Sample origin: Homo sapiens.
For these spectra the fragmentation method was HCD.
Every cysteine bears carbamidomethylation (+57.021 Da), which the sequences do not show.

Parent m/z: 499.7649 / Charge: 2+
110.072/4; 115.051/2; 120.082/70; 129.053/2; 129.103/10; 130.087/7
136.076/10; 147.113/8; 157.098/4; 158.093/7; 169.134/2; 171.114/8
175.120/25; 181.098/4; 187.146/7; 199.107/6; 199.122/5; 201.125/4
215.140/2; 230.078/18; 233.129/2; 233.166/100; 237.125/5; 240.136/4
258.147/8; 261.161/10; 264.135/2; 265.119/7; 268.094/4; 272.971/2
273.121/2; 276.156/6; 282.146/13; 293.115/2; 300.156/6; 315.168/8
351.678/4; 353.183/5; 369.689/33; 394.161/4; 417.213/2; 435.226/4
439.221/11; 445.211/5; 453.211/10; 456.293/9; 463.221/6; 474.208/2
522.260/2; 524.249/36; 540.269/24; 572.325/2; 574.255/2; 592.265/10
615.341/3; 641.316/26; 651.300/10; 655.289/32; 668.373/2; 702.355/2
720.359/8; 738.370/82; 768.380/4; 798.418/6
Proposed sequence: FIPTTYEK, 99%
PTMs: none; Elemental formula: C48H71N9O14; Calculated mass: 997.5120 Da; Matched intensity: 66%; Bonds covered: 6 of 7; Source protein: Sphingomyelin phosphodiesterase 3 (SMPD3, Q9NY59); Location: 38-45; Measured neutral mass: 997.515 Da; Stretches of unproven order: F1-I2
Annotation: 120.082 imm. F, 129.103 y1-H2O+, 130.087 y1-NH3+, 136.076 imm. Y, 147.113 y1+, 171.114 int. PT-CO, 181.098 int. PT-H2O, 199.107 int. PT, 233.166 a2+, 237.125 int. TY-CO, 258.147 y2-H2O+, 261.161 b2+, 265.119 int. TY, 276.156 y2+, 282.146 int. PTT-H2O, 293.115 int. YE, 300.156 int. PTT, 369.689 y6++, 394.161 int. TYE, 439.221 y3+, 463.221 int. PTTY, 522.260 y4-H2O+, 540.269 y4+, 592.265 int. PTTYE, 641.316 y5+, 720.359 y6-H2O+, 738.370 y6+